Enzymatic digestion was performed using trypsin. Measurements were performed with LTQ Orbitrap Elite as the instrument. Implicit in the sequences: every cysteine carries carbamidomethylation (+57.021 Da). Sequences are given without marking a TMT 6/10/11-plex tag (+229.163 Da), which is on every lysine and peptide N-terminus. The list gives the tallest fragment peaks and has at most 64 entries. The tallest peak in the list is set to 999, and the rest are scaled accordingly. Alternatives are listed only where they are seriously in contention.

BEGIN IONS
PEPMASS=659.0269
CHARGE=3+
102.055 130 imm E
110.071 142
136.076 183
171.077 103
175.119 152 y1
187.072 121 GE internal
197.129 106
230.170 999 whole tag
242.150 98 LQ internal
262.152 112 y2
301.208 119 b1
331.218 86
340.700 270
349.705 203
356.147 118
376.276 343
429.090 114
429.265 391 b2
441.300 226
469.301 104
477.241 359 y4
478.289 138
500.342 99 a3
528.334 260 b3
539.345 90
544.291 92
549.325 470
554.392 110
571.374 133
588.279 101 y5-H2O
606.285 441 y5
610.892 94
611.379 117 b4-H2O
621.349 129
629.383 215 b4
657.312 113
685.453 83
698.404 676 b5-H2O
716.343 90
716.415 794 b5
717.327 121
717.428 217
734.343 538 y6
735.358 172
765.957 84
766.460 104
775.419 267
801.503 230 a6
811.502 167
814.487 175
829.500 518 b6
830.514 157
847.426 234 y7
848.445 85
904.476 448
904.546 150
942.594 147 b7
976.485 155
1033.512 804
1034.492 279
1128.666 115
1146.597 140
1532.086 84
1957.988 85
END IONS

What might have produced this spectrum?
AQVTSLLGELQESQSR
Chance of being right: 99%

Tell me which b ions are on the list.
b1, b2, b3, b4, b5, b6 and b7.

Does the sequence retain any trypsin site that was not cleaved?
No site was missed.

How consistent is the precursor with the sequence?
By calculation the m/z is 659.0268, which means an error of +0.2 ppm.

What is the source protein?
NF-kappa-B essential modulator (Ikbkg, Q6TMG5), residues 144 to 159.